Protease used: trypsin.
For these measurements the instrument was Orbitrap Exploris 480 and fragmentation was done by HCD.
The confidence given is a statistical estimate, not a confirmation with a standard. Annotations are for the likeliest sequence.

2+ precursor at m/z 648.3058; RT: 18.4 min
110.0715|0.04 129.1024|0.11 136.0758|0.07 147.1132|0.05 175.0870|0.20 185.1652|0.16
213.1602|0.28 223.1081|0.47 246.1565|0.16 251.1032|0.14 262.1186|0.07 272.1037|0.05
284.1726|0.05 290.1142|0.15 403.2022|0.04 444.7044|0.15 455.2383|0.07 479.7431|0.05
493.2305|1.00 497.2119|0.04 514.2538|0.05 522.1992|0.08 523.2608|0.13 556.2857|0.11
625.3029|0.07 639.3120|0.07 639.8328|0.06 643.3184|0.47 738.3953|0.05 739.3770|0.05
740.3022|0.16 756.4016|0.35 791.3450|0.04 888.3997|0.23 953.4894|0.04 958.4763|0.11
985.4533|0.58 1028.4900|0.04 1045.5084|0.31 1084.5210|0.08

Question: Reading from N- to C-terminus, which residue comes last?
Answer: Lysine (K)

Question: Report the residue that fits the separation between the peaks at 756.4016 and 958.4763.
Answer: gap=202.0747; residue=tryptophan (W) with oxidation; residue mass=202.0742

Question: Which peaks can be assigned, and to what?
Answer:
imm(H): 110.0715
y1-H2O: 129.1024
imm(Y): 136.0758
y1: 147.1132
a2: 223.1081
b2: 251.1032
int SW[Oxidation]-CO: 262.1186
int SW[Oxidation]-H2O: 272.1037
y2: 284.1726
int SW[Oxidation]: 290.1142
int SW[Oxidation]L: 403.2022
y4: 455.2383
y8^2: 479.7431
y9-H2O^2: 514.2538
b4-H2O: 522.1992
y9^2: 523.2608
y5: 556.2857
y6-H2O: 625.3029
y6: 643.3184
y7-H2O: 738.3953
y7-NH3: 739.3770
y7: 756.4016
y8: 958.4763
y9-NH3: 1028.4900
y9: 1045.5084

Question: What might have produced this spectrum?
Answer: SYSW[Oxidation]LSTGNHK (probable, 90%)

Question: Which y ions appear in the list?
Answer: y1, y2, y4, y5, y6, y7, y8 and y9.

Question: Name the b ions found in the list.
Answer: b2.

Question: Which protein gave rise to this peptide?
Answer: Large ribosomal subunit protein eL15 (rpl15e, P61370, Methanococcus maripaludis), residues 145 to 155.

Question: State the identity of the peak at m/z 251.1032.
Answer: m/z 251.1032: b2, the first 2 residues (SY), charge 1+.